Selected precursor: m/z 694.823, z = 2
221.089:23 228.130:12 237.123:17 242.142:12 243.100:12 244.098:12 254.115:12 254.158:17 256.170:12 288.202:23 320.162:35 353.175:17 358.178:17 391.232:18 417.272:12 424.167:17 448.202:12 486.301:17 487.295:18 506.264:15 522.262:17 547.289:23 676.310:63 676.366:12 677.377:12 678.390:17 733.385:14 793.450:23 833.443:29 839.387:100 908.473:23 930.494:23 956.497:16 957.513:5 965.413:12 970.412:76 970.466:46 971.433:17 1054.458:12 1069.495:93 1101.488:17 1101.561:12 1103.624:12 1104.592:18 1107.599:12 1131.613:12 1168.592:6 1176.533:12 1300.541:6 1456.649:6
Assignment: YGVVMYEVESGR
Reliability: highly likely
Alternative assignments: none
Molecular formula: C61H93N15O20S
Share of listed intensity explained: 33%
Bonds covered: 5 of 11
Precursor neutral mass: 1387.631 Da
Matched peaks:
m/z 221.089: b2
m/z 320.162: b3
m/z 547.289: y5
m/z 839.387: y7
m/z 970.412: y8
m/z 1069.495: y9

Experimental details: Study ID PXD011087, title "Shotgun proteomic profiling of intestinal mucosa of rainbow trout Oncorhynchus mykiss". In terms of species, the sample is from Oncorhynchus mykiss. The proteins underwent trypsin digestion. Measured on TripleTOF 5600.